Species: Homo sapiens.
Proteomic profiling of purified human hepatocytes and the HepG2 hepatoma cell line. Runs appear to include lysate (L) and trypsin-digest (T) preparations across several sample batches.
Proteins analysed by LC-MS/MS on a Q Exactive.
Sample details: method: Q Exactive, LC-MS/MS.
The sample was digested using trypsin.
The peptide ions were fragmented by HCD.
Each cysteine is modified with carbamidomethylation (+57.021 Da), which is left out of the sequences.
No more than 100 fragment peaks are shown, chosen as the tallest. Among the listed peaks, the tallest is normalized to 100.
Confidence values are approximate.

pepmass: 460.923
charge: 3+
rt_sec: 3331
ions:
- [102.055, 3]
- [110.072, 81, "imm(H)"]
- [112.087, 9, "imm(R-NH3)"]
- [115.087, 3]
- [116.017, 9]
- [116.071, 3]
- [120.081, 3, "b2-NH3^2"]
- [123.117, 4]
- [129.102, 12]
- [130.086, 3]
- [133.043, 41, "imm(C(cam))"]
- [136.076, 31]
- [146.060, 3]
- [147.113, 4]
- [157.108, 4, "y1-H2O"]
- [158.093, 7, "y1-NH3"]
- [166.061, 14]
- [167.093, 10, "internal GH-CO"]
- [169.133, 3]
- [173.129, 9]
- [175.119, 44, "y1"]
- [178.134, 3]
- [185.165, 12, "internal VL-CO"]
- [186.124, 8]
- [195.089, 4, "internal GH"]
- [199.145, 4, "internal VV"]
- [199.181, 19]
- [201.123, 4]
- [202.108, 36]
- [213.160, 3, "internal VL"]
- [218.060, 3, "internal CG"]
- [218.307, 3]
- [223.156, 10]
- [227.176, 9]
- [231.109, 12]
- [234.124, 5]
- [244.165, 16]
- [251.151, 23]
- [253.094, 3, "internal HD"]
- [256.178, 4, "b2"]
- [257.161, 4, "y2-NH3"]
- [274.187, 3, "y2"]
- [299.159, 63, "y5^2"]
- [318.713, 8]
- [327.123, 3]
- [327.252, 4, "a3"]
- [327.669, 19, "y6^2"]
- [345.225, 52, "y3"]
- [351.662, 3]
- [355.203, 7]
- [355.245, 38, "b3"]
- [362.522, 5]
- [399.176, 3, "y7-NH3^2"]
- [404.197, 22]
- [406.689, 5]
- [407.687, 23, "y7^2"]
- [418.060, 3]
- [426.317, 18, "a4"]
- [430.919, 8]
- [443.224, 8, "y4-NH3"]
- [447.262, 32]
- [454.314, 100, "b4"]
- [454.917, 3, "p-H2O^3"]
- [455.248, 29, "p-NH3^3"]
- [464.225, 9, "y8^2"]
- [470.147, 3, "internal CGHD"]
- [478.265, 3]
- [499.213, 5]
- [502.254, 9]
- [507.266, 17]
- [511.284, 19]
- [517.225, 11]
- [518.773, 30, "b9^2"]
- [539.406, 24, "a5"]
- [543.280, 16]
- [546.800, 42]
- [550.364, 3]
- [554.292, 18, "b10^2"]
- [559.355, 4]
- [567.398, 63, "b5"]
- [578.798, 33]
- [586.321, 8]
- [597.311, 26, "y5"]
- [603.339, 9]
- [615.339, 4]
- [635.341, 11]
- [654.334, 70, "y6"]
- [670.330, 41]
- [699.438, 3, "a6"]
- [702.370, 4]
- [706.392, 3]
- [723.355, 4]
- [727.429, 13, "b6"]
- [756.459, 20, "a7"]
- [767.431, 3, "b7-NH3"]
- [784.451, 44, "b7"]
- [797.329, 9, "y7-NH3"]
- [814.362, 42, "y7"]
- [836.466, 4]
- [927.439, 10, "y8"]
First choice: RVVVLCGHDAVR
Estimated probability: 99%
Could also be: -
Modified residues: only the fixed ones | Chemical formula: C58H101N21O16S | Calculated monoisotopic mass: 1379.7456 Da | Explained intensity: 63% | Cleavages seen: 9 of 11 | Residues whose order the peaks leave open: R1-V2, H8-D9